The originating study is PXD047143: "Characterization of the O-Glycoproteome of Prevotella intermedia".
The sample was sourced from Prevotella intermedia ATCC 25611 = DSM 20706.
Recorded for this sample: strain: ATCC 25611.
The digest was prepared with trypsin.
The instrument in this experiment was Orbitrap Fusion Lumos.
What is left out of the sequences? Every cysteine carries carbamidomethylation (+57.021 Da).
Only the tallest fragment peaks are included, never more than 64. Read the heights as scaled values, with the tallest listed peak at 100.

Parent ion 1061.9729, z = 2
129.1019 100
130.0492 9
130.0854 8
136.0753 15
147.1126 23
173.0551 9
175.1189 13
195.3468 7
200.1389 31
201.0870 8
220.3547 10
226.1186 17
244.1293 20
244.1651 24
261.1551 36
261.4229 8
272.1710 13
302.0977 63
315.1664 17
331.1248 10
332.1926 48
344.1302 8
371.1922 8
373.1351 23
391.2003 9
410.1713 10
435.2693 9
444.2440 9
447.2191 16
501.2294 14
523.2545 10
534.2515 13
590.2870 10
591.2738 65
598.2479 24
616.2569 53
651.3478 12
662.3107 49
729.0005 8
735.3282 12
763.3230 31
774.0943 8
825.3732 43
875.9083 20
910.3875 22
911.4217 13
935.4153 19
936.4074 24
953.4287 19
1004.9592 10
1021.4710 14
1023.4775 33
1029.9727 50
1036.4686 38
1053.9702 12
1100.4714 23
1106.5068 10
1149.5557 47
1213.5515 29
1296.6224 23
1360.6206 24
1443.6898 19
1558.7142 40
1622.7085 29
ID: DGEAKDFFLM(ox)QYAGSN(deam)ANK
Match confidence: very strong, 99%
Calculated mass: 2121.9313 Da
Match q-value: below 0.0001
Observed mass: 2121.931 Da
Identified fragments: 129.1019 [y1-H2O], 130.0854 [y1-NH3], 136.0753 [imm. Y], 147.1126 [y1], 173.0551 [b2], 200.1389 [internal AK], 201.0870 [internal EA], 244.1293 [y2-NH3], 261.1551 [y2], 302.0977 [b3], 315.1664 [y3-NH3], 331.1248 [internal AGSN(deam)], 332.1926 [y3], 373.1351 [b4], 391.2003 [internal KDF], 410.1713 [internal DFF], 447.2191 [y4], 501.2294 [b5], 523.2545 [internal DFFL], 534.2515 [y5], 591.2738 [y6], 598.2479 [b6-H2O], 616.2569 [b6], 662.3107 [y7], 735.3282 [a7], 763.3230 [b7], 825.3732 [y8], 875.9083 [y15²⁺], 910.3875 [b8], 911.4217 [y16²⁺], 935.4153 [y9-H2O], 936.4074 [y9-NH3], 953.4287 [y9], 1023.4775 [b9], 1029.9727 [p-CH4SO²⁺], 1036.4686 [y10-CH4SO], 1100.4714 [y10], 1106.5068 [b10-CH4SO], 1149.5557 [y11-CH4SO], 1213.5515 [y11], 1296.6224 [y12-CH4SO], 1360.6206 [y12], 1443.6898 [y13-CH4SO], 1558.7142 [y14-CH4SO], 1622.7085 [y14]